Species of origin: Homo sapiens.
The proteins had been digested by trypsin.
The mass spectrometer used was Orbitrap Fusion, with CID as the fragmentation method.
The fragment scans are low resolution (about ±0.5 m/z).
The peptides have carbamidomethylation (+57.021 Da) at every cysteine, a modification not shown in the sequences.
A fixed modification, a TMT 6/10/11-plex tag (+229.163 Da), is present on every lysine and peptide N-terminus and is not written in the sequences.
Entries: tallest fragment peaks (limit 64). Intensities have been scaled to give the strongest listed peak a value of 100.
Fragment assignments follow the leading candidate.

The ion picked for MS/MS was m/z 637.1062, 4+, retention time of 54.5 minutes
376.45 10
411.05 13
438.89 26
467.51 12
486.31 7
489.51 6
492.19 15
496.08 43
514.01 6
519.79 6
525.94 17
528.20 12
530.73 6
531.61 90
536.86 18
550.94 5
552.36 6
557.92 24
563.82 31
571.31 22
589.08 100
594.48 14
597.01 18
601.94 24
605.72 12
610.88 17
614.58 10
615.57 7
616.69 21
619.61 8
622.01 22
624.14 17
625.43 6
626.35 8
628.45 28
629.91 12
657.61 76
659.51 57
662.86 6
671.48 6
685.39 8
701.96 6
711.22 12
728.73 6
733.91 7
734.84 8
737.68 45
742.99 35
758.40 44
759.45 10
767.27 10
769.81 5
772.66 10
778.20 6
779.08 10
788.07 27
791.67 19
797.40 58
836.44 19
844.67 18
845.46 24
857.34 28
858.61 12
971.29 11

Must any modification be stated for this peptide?
No modifications to list.

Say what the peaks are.
376.45 is y1 +K, 467.51 is y4++ +ISK, 496.08 is y5++ +G, 531.61 is y6++ +A, 589.08 is y7++ +D, 657.61 is y8++ +H, 737.68 is y9++ +C, 492.19 is y9+++, 788.07 is y10++ +T, 563.82 is y11+++ +N, 629.91 is y13+++ +VV, 659.51 is b4, 758.40 is b5 +V, 857.34 is b6 +V, 536.86 is b8++ +NT, 685.39 is b10++ +CH, 742.99 is b11++ +D, 733.91 is b11-H2O++, 759.45 is b5 iso1

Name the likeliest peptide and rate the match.
NVTDVVNTCHDAGISKK, confident, 99%

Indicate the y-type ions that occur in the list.
y1, y4, y5, y6, y7, y8, y9, y10, y11 and y13.